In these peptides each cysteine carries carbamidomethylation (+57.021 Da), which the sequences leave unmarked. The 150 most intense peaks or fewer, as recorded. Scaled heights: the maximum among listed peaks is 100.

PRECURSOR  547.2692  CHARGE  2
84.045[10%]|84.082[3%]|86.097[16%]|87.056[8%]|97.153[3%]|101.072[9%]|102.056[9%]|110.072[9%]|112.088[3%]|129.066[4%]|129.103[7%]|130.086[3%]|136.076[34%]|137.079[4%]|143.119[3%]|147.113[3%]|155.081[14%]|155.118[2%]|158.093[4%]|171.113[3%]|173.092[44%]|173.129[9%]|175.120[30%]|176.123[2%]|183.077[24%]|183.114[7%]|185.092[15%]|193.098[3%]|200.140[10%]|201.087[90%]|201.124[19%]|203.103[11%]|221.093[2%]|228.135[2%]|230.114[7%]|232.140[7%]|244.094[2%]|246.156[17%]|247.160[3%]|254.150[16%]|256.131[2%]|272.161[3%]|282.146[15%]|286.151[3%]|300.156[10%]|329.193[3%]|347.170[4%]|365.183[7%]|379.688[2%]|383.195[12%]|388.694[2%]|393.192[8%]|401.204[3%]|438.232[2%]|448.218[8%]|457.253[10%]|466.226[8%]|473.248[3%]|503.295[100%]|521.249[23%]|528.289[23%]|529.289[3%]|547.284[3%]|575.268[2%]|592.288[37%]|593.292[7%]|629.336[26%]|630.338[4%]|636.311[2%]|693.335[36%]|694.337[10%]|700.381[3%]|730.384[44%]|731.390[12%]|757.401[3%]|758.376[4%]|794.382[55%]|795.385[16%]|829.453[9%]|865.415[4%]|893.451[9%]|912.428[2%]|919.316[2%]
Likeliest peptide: EAVTTAQM(+15.99)AR (99%)
Chemical formula: C43H76N14O17S | Monoisotopic mass: 1092.5234 Da | Error: +0.4 ppm | Cleavages seen: 8 of 9 | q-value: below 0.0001 | Protein: Thiazole synthase (thiG, A1AY12) | Position in protein: 75-84 | Protein's organism: Paracoccus denitrificans | Observed mass: 1092.524 Da
Fragment matches: 84.045 immonium E-H2O, 101.072 immonium Q, 102.056 a1, 112.088 immonium R-NH3, 143.119 internal-AV-CO, 158.093 y1-NH3, 171.113 internal-AV, 173.092 a2, 173.129 internal-VT-CO, 175.120 y1, 176.123 y1 isotope, 183.077 b2-H2O, 183.114 internal-VT-H2O, 185.092 internal-TT-H2O, 201.087 b2, 201.124 internal-VT, 203.103 internal-TT, 246.156 y2, 247.160 y2 isotope, 272.161 a3, 282.146 b3-H2O, 300.156 b3, 329.193 y3-CH4SO, 347.170 y6++, 383.195 b4-H2O, 388.694 y7-H2O++, 393.192 y3, 401.204 b4, 457.253 y4-CH4SO, 521.249 y4, 528.289 y5-CH4SO, 529.289 y5-CH4SO isotope, 592.288 y5, 593.292 y5 isotope, 629.336 y6-CH4SO, 630.338 y6-CH4SO isotope, 693.335 y6, 694.337 y6 isotope, 730.384 y7-CH4SO, 731.390 y7-CH4SO isotope, 794.382 y7, 795.385 y7 isotope, 829.453 y8-CH4SO, 893.451 y8

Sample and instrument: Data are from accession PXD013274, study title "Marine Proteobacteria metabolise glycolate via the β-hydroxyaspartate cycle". In terms of species, the sample is from Paracoccus denitrificans PD1222. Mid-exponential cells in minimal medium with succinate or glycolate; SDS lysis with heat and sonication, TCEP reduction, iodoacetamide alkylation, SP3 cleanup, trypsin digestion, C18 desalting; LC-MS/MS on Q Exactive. Sample conditions: strain: PD1222; material: cells; time: mid-exponential phase; extract: SDS lysate, tryptic peptides (SP3). Proteolysis was carried out with trypsin. Instrument used: Q Exactive.